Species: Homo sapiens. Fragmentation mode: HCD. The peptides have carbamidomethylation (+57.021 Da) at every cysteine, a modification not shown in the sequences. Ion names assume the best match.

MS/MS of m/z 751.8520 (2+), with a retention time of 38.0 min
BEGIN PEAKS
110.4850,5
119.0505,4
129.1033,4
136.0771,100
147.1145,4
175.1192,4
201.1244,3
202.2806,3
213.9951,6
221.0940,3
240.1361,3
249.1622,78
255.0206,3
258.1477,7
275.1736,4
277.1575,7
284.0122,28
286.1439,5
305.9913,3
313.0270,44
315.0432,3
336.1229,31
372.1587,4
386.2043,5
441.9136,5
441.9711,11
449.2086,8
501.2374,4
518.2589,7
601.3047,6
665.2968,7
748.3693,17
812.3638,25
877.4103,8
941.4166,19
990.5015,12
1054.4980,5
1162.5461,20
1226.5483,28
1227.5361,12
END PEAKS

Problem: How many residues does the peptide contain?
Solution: It contains 12 residues.

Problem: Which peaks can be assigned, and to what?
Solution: y1-18 at 129.1033, immonium Y at 136.0771, y1 at 147.1145, internal YG at 221.0940, a2 at 249.1622, y2-17 at 258.1477, y2 at 275.1736, b2 at 277.1575, internal GDL at 286.1439, internal YGD at 336.1229, y3-18 at 386.2043, b4 at 449.2086, y4-17 at 501.2374, y4 at 518.2589, y5 at 665.2968, y6-64 at 748.3693, y6 at 812.3638, y7-64 at 877.4103, y7 at 941.4166, y8-64 at 990.5015, y8 at 1054.4980, y10-64 at 1162.5461, y10 at 1226.5483

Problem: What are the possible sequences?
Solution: IYGDLEFM[+15.9949]NEQK, very high